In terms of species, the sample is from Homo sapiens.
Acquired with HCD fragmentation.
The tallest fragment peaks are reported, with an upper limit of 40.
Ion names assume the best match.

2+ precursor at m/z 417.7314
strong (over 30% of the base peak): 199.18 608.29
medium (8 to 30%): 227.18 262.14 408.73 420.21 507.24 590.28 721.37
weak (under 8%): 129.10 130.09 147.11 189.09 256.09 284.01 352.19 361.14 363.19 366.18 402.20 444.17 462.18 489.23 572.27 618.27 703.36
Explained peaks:
  147.11 y1+
  262.14 y2+
  363.19 y3+
  420.21 y4+
  507.24 y5+
  608.29 y6+
  721.37 y7+
  227.18 b2+
  129.10 y1-H2O+
  130.09 y1-NH3+
  402.20 y4-H2O+
  489.23 y5-H2O+
  590.28 y6-H2O+
  703.36 y7-H2O+
  352.19 y7-H2O++
  199.18 a2+
  408.73 prec-H2O++
  189.09 internal-TS
  361.14 internal-SGTD
Sequences that fit:
* LLTSGTDK (0.99)
PTMs: none
Elemental formula: C35H63N9O14
Backbone bonds with an ion: 7 of 7
Protein: WD repeat and FYVE domain-containing protein 2 (WDFY2, Q96P53)
Position in protein: 381-388
Organism: Homo sapiens